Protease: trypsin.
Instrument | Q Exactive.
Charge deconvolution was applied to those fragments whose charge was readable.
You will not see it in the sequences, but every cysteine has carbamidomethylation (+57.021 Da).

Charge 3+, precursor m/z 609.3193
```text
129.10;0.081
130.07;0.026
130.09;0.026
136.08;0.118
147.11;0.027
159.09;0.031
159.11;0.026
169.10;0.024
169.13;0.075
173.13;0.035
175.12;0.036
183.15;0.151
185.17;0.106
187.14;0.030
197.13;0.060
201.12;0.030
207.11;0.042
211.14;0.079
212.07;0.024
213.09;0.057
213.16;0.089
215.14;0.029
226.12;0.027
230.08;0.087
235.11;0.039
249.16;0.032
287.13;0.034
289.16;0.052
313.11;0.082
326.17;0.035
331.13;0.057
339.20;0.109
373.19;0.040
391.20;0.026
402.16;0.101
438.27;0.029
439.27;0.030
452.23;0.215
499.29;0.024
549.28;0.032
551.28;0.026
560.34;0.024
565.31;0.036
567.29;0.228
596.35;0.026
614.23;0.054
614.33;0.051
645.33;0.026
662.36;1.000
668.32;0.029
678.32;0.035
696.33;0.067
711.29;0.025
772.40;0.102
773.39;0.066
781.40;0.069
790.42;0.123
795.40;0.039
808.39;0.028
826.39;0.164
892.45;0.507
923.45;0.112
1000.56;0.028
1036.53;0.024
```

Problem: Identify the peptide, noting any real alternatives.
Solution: {"IVTGQDPDPLQPIYGGR": "near certain"}

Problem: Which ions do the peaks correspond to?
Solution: imm Y at 136.08 | int(VT-CO) at 173.13 | y1+ at 175.12 | int(PL-CO) at 183.15 | a2+ at 185.17 | int(VT) at 201.12 | int(PL) at 211.14 | int(DP) at 213.09 | b2+ at 213.16 | int(QP) at 226.12 | int(TGQ) at 287.13 | y3+ at 289.16 | int(DPL) at 326.17 | int(PLQ) at 339.20 | int(IYGG) at 391.20 | int(TGQD) at 402.16 | y4+ at 452.23 | b5+ at 499.29 | int(PDPLQ) at 551.28 | y5+ at 565.31 | y6-NH3+ at 645.33 | y6+ at 662.36 | y7-NH3+ at 773.39 | y7+ at 790.42 | b8-H2O+ at 808.39 | b8+ at 826.39 | b9+ at 923.45 | y9+ at 1000.56 | b10+ at 1036.53

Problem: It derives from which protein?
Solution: Uncharacterized protein (NEMVEDRAFT_v1g216814, A7SSK6), residues 80 to 96.

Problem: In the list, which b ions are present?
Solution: b2, b5, b8, b9 and b10.

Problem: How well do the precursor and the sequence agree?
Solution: Calculated m/z 609.3196 implies an error of -0.5 ppm.